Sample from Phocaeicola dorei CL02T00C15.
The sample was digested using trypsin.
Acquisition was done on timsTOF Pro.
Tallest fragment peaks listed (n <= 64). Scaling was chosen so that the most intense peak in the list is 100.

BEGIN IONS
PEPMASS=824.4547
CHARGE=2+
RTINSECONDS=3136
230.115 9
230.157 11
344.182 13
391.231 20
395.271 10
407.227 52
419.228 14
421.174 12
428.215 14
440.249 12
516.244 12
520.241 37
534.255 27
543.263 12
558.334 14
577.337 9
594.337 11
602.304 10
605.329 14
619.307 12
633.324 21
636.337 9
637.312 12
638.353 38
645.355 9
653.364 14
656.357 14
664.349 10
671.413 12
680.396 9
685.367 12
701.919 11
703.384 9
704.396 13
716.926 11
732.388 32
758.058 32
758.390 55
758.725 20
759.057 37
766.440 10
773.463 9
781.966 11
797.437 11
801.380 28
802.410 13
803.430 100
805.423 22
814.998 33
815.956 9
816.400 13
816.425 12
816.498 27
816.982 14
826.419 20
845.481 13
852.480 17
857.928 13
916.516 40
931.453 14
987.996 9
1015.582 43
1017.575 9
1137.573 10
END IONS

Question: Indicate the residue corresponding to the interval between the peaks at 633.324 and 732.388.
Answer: Here the gap is 99.064, a match for valine (V) with its residue mass of 99.068.

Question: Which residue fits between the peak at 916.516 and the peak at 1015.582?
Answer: Measured gap 99.066 versus residue mass 99.068: a match to valine (V).

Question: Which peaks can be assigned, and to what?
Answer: 391.231 a4 | 407.227 y3 | 419.228 b4 | 421.174 int. SAFD | 516.244 b5-H2O | 534.255 b5 | 577.337 y5 | 605.329 a6 | 633.324 b6 | 704.396 a7 | 732.388 b7 | 803.430 y7 | 845.481 b8 | 916.516 y8 | 1015.582 y9

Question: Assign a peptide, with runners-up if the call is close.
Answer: ISAFDVVLPEGIPYK (near certain)